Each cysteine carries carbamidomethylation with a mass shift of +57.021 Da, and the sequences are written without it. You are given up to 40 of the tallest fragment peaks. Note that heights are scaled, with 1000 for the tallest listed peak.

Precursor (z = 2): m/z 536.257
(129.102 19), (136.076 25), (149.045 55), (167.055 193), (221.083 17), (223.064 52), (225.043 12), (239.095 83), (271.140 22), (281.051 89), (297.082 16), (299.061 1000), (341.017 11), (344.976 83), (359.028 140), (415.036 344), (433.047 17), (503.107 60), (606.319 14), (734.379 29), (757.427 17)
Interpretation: SSYGASSVASR (60%)
Annotated peaks: y6 = 606.319; y8 = 734.379; Y immonium = 136.076

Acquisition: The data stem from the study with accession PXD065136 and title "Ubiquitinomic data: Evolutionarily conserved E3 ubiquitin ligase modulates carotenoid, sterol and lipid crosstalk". Organism: Phaffia rhodozyma. Conditions of this sample: strain: CBS 6938; genotype: wild type; material: cells; time: 12 h culture; extract: K-ε-GG ubiquitin remnant peptide enrichment. Digestion was done with trypsin. Mass spectrometer Q Exactive HF-X, fragmentation HCD.